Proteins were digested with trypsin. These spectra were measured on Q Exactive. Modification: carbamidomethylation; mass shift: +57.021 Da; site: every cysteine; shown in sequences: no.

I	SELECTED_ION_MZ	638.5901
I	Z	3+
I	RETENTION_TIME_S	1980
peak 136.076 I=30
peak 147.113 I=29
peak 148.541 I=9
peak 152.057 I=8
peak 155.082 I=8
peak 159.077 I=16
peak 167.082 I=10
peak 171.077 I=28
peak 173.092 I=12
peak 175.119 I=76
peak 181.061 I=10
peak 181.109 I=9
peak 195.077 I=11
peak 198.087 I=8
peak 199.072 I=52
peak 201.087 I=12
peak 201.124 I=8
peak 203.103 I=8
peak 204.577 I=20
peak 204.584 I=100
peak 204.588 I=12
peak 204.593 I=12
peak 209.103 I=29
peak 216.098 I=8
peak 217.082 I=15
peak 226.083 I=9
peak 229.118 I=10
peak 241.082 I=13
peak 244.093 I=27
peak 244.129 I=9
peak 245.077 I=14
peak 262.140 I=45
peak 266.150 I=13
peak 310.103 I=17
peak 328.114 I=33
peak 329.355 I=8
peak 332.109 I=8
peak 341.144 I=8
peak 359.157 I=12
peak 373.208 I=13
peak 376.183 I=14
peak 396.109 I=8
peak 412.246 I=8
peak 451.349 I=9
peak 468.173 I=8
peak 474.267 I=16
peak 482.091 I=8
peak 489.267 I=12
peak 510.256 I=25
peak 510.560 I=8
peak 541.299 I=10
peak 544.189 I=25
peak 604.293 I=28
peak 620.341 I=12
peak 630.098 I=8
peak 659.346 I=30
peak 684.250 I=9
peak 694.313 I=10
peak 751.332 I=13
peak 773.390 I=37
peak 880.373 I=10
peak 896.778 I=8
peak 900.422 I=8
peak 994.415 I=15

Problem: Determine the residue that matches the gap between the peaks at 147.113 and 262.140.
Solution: The spacing comes out at 115.027. That corresponds to aspartate (D), residue mass 115.027.

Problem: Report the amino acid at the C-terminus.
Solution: Lysine (K)

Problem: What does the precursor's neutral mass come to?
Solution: 1912.748 Da, where the mass equals 3 times (m/z − 1.00728).

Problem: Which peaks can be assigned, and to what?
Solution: y1 = 147.113; y2 = 262.140; y3 = 376.183; y4 = 489.267; y5 = 604.293; y6 = 751.332; y7 = 880.373; y8 = 994.415; b2 = 217.082; y2-H2O = 244.129; y3-NH3 = 359.157; b2-H2O = 199.072; b3-H2O = 328.114; b5-H2O = 544.189; internal SED = 332.109

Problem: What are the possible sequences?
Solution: ESEDTASAENEM(ox)DLNDK (almost certain, 99%)

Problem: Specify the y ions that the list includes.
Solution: y1, y2, y3, y4, y5, y6, y7 and y8.

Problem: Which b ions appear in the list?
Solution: b2.

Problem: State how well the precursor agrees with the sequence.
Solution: The theoretical m/z is 638.5899, which gives an error of +0.2 ppm.

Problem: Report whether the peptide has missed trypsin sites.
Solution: None.